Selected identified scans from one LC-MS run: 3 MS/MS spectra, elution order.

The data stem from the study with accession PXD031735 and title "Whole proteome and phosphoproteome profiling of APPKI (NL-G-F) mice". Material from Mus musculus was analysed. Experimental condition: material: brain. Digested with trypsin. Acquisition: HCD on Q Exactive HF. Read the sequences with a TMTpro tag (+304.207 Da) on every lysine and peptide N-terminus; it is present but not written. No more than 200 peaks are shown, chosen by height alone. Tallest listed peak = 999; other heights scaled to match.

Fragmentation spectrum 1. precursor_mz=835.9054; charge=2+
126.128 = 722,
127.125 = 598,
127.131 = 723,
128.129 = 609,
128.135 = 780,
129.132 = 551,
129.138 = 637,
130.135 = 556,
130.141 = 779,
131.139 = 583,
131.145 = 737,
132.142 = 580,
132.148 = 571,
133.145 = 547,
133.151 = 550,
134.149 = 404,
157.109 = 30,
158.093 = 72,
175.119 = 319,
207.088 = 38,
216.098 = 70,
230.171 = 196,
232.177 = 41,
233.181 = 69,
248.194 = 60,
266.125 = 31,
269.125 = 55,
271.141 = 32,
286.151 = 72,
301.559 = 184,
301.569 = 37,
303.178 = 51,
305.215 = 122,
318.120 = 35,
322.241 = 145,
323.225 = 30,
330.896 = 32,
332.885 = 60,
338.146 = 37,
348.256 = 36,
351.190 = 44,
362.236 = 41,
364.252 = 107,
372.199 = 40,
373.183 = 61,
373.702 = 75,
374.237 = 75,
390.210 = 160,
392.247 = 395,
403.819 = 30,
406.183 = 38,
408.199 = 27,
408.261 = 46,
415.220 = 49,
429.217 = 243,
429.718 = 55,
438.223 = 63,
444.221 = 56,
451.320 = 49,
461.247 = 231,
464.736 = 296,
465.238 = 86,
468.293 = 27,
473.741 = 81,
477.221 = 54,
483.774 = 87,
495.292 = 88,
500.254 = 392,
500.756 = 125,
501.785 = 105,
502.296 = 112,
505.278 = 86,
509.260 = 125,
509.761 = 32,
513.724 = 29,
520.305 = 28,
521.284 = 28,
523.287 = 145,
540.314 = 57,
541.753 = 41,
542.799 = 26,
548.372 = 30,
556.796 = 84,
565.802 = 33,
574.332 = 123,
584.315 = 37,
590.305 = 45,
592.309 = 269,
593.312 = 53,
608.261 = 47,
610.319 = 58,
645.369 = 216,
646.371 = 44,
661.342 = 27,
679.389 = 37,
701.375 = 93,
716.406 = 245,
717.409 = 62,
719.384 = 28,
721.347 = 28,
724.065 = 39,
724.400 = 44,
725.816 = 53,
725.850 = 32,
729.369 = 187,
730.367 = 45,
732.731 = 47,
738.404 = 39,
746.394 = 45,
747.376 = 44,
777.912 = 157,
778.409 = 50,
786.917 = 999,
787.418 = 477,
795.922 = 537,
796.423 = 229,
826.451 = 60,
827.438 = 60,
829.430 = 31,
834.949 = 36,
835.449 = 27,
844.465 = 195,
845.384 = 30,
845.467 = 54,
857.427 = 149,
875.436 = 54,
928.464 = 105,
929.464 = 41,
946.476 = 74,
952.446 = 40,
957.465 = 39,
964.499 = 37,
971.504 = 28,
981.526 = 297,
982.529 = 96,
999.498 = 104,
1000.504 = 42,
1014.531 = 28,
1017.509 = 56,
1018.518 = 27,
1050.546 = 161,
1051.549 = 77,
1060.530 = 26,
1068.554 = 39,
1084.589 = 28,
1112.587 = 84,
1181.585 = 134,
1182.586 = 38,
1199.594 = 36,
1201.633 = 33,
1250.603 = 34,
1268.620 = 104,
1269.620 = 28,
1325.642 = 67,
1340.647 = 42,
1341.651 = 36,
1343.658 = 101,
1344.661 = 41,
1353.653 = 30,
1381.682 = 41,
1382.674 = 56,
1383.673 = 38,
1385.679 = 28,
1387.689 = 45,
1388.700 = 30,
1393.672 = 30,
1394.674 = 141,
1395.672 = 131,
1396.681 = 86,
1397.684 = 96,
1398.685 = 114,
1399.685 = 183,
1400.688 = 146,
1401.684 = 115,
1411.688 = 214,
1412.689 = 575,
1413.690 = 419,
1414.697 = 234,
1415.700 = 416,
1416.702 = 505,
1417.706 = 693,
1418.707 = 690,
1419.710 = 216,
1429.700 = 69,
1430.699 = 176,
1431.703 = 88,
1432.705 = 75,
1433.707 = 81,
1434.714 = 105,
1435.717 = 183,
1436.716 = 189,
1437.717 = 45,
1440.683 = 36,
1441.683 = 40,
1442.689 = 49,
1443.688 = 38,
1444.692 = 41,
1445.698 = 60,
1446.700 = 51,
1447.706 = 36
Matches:
1. SMS(+79.97)HQAAIASQR, probability 0.99
Modified residues: phosphorylation on S3
Elemental formula: C59[13C]7H113N20[15N]2O24PS
Precursor mass error: +1.8 ppm
Bond coverage: 11 of 11
Observed mass: 1669.796 Da
Matched peaks: 786.917 is p-H3PO4^2 | 128.135 is tag reporter | 130.141 is tag reporter | 131.145 is tag reporter | 127.131 is tag reporter | 126.128 is tag reporter | 129.138 is tag reporter | 128.129 is tag reporter | 127.125 is tag reporter | 131.139 is tag reporter | 132.142 is tag reporter | 132.148 is tag reporter | 130.135 is tag reporter | 129.132 is tag reporter | 133.151 is tag reporter | 133.145 is tag reporter | 787.418 is p-H3PO4^2 13C | 134.149 is tag reporter | 392.247 is b1 | 500.254 is b7-H3PO4^2 | 175.119 is y1 | 981.526 is y9 | 464.736 is b6-H3PO4^2 | 592.309 is b3-H3PO4 | 716.406 is y7 | 461.247 is y4 | 645.369 is y6 | 844.465 is y8 | 729.369 is b4-H3PO4 | 1050.546 is y10-H3PO4 | 390.210 is y3 | 857.427 is b5-H3PO4 | 523.287 is b2 | 1181.585 is y11-H3PO4 | 500.756 is b7-H3PO4^2 13C | 574.332 is y5 | 305.215 is cleaved tag | 364.252 is a1 | 928.464 is b6-H3PO4 | 999.498 is b7-H3PO4 | 982.529 is y9 13C | 495.292 is a2 | 505.278 is b2-H2O | 465.238 is b6-H3PO4^2 13C | 556.796 is b8-H3PO4^2 | 1112.587 is b8-H3PO4 | 1051.549 is y10-H3PO4 13C | 158.093 is y1-NH3 | 286.151 is y2-NH3 | 216.098 is internal-SQ | 717.409 is y7 13C | 373.183 is y3-NH3 | 827.438 is y8-NH3 | 826.451 is y8-H2O | 444.221 is y4-NH3 | 845.467 is y8 13C | 593.312 is b3-H3PO4 13C | 303.178 is y2 | 730.367 is b4-H3PO4 13C | 646.371 is y6 13C | 1000.504 is b7-H3PO4 13C | 929.464 is b6-H3PO4 13C | 372.199 is y3-H2O | 1182.586 is y11-H3PO4 13C | 964.499 is y9-NH3 | 271.141 is internal-QAA | 266.125 is internal-HQ | 157.109 is y1-H2O | 513.724 is b6^2 | 408.199 is internal-HQAA

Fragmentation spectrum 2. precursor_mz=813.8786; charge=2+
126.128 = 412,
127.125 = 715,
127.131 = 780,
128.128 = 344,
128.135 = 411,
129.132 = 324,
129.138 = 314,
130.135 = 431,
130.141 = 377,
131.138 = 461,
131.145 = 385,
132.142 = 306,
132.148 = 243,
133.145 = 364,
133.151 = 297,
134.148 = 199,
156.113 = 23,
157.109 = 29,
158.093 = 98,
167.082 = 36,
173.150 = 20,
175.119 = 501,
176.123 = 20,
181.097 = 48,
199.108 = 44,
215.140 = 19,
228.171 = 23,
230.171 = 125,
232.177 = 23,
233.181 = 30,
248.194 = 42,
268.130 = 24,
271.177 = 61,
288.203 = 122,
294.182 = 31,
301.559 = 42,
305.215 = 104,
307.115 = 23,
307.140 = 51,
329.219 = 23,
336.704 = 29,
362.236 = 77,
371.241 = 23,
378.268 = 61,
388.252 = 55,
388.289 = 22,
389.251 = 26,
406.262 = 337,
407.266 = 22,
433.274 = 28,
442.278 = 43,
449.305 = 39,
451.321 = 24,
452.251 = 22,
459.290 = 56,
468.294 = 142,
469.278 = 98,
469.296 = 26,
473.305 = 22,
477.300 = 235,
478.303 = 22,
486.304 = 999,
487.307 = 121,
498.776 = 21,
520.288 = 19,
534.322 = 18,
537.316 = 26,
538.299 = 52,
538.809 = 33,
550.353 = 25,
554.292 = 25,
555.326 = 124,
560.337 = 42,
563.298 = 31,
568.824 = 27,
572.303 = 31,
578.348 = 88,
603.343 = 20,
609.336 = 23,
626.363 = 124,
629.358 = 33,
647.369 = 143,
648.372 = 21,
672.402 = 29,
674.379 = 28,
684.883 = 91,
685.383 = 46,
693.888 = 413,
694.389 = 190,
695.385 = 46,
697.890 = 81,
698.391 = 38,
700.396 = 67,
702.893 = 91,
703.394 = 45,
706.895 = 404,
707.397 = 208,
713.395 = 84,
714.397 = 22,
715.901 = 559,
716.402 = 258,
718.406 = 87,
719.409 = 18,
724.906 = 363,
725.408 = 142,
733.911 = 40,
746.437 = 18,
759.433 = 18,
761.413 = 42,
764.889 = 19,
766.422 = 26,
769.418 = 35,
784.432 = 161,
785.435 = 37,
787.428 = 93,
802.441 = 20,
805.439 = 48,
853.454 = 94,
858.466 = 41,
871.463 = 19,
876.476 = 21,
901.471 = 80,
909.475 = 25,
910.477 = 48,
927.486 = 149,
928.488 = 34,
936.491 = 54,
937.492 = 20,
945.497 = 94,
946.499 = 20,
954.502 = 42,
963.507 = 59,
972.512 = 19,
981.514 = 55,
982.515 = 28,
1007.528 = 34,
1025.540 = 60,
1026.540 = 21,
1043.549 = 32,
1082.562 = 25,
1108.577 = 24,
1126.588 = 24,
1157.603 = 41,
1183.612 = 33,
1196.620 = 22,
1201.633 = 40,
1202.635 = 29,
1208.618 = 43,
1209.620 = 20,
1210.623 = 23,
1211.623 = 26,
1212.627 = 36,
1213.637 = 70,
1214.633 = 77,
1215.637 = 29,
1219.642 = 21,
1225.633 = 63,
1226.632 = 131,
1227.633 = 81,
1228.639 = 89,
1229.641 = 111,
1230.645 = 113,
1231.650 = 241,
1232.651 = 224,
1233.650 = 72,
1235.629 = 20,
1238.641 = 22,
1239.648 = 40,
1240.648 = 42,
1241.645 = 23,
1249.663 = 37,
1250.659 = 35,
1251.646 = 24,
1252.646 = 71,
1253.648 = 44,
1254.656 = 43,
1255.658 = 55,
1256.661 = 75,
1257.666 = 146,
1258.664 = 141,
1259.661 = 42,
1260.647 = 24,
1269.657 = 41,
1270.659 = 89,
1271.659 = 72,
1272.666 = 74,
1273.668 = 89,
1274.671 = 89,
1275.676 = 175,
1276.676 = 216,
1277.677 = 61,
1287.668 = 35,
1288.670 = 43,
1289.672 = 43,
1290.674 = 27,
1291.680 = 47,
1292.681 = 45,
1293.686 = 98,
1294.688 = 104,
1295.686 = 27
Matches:
1. TATS(+79.97)ASAS(+79.97)PTLR, probability 0.95
Modified residues: phosphorylation on S4 and phosphorylation on S8
Elemental formula: C55[13C]7H110N16[15N]2O28P2
Precursor mass error: +2.4 ppm
Bond coverage: 6 of 11
Observed mass: 1625.743 Da
Matched peaks: 486.304 is y4 | 127.131 is tag reporter | 127.125 is tag reporter | 175.119 is y1 | 131.138 is tag reporter | 130.135 is tag reporter | 126.128 is tag reporter | 128.135 is tag reporter | 131.145 is tag reporter | 130.141 is tag reporter | 133.145 is tag reporter | 128.128 is tag reporter | 406.262 is b1 | 129.132 is tag reporter | 129.138 is tag reporter | 132.142 is tag reporter | 133.151 is tag reporter | 132.148 is tag reporter | 477.300 is b2 | 134.148 is tag reporter | 784.432 is y8-H3PO4 | 647.369 is b4-H3PO4 | 468.294 is y4-H2O | 626.363 is y6-H3PO4 | 555.326 is y5-H3PO4 | 288.203 is y2 | 487.307 is y4 13C | 305.215 is cleaved tag | 469.278 is y4-NH3 | 158.093 is y1-NH3 | 578.348 is b3 | 718.406 is b5-H3PO4 | 713.395 is y7-H3PO4 | 271.177 is y2-NH3 | 378.268 is a1 | 459.290 is b2-H2O | 805.439 is b6-H3PO4 | 560.337 is b3-H2O | 449.305 is a2 | 785.435 is y8-H3PO4 13C | 157.109 is y1-H2O | 469.296 is y4-H2O 13C | 550.353 is a3 | 371.241 is y3-H2O | 478.303 is b2 13C | 407.266 is b1 13C | 714.397 is y7-H3PO4 13C | 648.372 is b4-H3PO4 13C | 876.476 is b7-H3PO4 | 176.123 is y1 13C | 764.889 is p-H3PO4^2 | 719.409 is b5-H3PO4 13C

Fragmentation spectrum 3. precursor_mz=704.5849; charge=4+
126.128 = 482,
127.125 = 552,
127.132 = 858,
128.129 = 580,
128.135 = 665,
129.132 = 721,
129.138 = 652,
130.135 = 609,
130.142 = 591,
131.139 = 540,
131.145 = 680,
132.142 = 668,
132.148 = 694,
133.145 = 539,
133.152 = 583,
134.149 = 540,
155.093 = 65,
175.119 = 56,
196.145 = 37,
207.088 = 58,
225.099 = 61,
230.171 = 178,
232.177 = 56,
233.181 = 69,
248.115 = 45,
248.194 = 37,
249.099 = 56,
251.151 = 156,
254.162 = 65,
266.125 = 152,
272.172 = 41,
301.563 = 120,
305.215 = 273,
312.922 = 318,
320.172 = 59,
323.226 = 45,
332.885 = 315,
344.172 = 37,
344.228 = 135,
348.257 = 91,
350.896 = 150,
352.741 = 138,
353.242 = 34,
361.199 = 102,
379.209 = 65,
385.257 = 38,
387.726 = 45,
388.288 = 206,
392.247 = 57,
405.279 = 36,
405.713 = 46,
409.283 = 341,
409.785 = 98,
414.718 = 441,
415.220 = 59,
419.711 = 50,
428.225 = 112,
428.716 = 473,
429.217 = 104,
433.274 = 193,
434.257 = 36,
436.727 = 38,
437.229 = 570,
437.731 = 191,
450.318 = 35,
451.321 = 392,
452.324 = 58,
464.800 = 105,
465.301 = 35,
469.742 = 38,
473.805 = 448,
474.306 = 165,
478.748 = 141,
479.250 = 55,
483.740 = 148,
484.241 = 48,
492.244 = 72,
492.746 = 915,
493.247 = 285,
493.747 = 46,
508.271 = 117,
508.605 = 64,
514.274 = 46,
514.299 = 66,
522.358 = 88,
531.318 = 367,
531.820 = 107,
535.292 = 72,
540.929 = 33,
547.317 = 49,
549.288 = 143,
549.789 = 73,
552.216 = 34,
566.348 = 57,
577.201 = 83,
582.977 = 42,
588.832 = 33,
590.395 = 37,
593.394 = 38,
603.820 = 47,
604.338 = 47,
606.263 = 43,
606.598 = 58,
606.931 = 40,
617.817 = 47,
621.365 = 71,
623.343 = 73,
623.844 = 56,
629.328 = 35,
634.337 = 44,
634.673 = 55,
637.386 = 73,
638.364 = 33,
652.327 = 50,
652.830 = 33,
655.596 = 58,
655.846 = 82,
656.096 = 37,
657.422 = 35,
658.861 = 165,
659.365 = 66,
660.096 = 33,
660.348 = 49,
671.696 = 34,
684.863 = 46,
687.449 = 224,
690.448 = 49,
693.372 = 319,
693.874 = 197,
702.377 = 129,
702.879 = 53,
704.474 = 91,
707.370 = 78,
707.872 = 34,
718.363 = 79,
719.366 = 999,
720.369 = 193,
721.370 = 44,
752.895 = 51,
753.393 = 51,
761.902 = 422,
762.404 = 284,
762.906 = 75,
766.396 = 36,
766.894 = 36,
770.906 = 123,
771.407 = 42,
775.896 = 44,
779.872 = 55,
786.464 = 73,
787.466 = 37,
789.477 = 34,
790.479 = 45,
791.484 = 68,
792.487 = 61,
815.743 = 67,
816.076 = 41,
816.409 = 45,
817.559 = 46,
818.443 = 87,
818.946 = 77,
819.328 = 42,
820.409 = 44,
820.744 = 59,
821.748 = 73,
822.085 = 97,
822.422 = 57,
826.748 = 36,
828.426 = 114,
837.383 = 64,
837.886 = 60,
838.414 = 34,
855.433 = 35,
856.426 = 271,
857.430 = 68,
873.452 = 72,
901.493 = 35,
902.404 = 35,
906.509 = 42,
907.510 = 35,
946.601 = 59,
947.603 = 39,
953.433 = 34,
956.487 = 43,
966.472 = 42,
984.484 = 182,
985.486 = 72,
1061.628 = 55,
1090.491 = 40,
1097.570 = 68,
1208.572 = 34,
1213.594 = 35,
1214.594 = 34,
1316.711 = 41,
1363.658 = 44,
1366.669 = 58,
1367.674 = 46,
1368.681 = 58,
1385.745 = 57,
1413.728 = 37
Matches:
1. QGGGDHQIHS(+79.97)AS(+79.97)DDEIPRK, probability 0.99
Modified residues: phosphorylation on S10 and phosphorylation on S12
Elemental formula: C99[13C]14H183N31[15N]4O44P2
Precursor mass error: +4.3 ppm
Bond coverage: 14 of 18
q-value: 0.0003
Observed mass: 2814.310 Da
Matched peaks: 719.366 is b5 | 492.746 is b7^2 | 127.132 is tag reporter | 129.132 is tag reporter | 132.148 is tag reporter | 131.145 is tag reporter | 132.142 is tag reporter | 128.135 is tag reporter | 129.138 is tag reporter | 130.135 is tag reporter | 130.142 is tag reporter | 133.152 is tag reporter | 128.129 is tag reporter | 127.125 is tag reporter | 134.149 is tag reporter | 131.139 is tag reporter | 133.145 is tag reporter | 126.128 is tag reporter | 428.716 is b6^2 | 473.805 is y5^2 | 451.321 is y1 | 531.318 is y6^2 | 409.283 is y4^2 | 493.247 is b7^2 13C | 305.215 is cleaved tag | 856.426 is b6 | 687.449 is y3-NH3 | 720.369 is b5 13C | 433.274 is b1 | 984.484 is b7 | 474.306 is y5^2 13C | 658.861 is y9-H3PO4^2 | 251.151 is internal-IH | 266.125 is internal-HQ | 483.740 is b7-H2O^2 | 549.288 is b8^2 | 352.741 is y3^2 | 344.228 is y3-NH3^2 | 828.426 is a6 | 531.820 is y6^2 13C | 464.800 is y5-H2O^2 | 429.217 is b6^2 13C | 409.785 is y4^2 13C | 623.343 is y8-H3PO4^2 | 549.789 is b8^2 13C | 985.486 is b7 13C | 857.430 is b6 13C | 1097.570 is b8 | 659.365 is y9-H3PO4^2 13C | 254.162 is internal-PR | 379.209 is internal-HQI | 946.601 is y5 | 452.324 is y1 13C | 623.844 is y8-H3PO4^2 13C | 1061.628 is y6 | 419.711 is b6-H2O^2 | 652.327 is b10-H3PO4^2 | 547.317 is b3 | 484.241 is b7-H2O^2 13C | 617.817 is b9^2 | 604.338 is b4 | 817.559 is y4 | 493.747 is b7^2 13C2 | 721.370 is b5 13C2 | 956.487 is a7 | 966.472 is b7-H2O | 1316.711 is y9-H3PO4 | 947.603 is y5 13C | 590.395 is y2-NH3 | 405.279 is a1 | 465.301 is y5-H2O^2 13C | 838.414 is b6-H2O | 353.242 is y3^2 13C | 588.832 is y7^2 | 652.830 is b10-H3PO4^2 13C